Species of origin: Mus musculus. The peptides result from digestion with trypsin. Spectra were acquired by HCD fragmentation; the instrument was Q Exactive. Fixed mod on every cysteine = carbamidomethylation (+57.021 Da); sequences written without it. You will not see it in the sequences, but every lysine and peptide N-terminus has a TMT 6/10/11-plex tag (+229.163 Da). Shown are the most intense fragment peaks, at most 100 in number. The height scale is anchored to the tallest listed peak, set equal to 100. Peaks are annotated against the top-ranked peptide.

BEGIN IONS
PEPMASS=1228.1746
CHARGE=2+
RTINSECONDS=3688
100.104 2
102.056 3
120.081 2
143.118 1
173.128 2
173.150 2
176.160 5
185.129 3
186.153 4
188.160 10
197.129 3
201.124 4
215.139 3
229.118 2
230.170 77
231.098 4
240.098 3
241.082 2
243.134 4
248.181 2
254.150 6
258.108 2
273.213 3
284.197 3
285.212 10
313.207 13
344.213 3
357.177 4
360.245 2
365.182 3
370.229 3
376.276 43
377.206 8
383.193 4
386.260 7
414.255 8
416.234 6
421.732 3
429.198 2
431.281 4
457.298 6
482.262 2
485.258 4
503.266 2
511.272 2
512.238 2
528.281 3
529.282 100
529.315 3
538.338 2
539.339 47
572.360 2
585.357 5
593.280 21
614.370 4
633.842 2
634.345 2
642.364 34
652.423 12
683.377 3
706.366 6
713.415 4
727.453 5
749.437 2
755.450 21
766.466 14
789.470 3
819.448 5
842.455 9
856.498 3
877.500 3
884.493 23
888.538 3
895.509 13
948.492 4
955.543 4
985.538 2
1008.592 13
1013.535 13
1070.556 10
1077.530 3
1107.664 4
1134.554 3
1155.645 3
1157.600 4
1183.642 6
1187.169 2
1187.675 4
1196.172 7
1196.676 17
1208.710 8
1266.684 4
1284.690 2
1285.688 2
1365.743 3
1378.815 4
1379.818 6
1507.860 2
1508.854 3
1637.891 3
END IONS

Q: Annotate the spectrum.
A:
102.056 → immonium E
230.170 → intact tag
357.177 → int. IEN
376.276 → y1
377.206 → b1
414.255 → b2-CH4SO
429.198 → int. LEEG
485.258 → int. LLEE
529.282 → b3-CH4SO
539.339 → y2
593.280 → b3
642.364 → b4-CH4SO
652.423 → y3
706.366 → b4
749.437 → y4-NH3
755.450 → b5-CH4SO
766.466 → y4
819.448 → b5
877.500 → y5-H2O
884.493 → b6-CH4SO
895.509 → y5
948.492 → b6
1008.592 → y6
1013.535 → b7-CH4SO
1070.556 → b8-CH4SO
1077.530 → b7
1107.664 → y7
1134.554 → b8
1183.642 → b9-CH4SO
1196.172 → p-CH4SO²⁺
1196.676 → p-CH4SO²⁺ iso1
1208.710 → y8
1284.690 → b10-CH4SO
1285.688 → b10-CH4SO iso1
1378.815 → y10
1379.818 → y10 iso1
1507.860 → y11
1508.854 → y11 iso1

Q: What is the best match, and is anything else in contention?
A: M(ox)TDLLEEGITVIENIYK
Probability correct: 99%

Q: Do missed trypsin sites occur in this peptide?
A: No, none.

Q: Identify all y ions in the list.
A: y1, y2, y3, y4, y5, y6, y7, y8, y10 and y11.

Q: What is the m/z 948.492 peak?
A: m/z 948.492 is due to b6, that is, the first 6 residues (MTDLLE), charge 1+.